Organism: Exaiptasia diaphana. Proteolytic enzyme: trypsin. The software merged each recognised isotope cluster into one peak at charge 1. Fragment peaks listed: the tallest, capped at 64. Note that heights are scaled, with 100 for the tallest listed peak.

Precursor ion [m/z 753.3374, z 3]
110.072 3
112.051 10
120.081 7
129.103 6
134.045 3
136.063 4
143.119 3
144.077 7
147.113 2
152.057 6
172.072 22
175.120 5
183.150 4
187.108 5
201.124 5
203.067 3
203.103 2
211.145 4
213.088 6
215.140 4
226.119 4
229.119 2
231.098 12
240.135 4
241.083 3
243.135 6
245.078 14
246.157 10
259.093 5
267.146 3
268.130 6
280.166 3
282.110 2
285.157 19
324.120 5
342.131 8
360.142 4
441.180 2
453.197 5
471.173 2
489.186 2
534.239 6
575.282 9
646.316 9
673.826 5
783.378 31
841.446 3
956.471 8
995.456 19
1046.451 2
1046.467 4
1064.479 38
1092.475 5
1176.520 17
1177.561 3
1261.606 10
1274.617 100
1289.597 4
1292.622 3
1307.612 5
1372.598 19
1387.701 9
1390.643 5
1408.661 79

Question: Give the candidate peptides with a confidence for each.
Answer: NGLEETEIPLS[Phospho]PDHAAEEAR
Certainty: 0.99

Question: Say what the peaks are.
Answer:
imm H	110.07
a2+	144.08
b2+	172.07
y1+	175.12
int. IP-CO	183.15
int. ET-CO	203.10
int. IP	211.15
int. PD	213.09
int. LE-CO	215.14
int. ET	231.10
int. EE-H2O	241.08
int. LE	243.14
y2+	246.16
int. EE	259.09
b3-H2O+	267.15
b3-NH3+	268.13
b3+	285.16
int. EET-H2O	342.13
int. EET	360.14
int. EETE	489.19
y5+	575.28
y6+	646.32
y7+	783.38
y9+	995.46
y10-H3PO4+	1064.48
y11-H3PO4+	1177.56
y12-H3PO4+	1274.62
y12+	1372.60
y13-H3PO4+	1387.70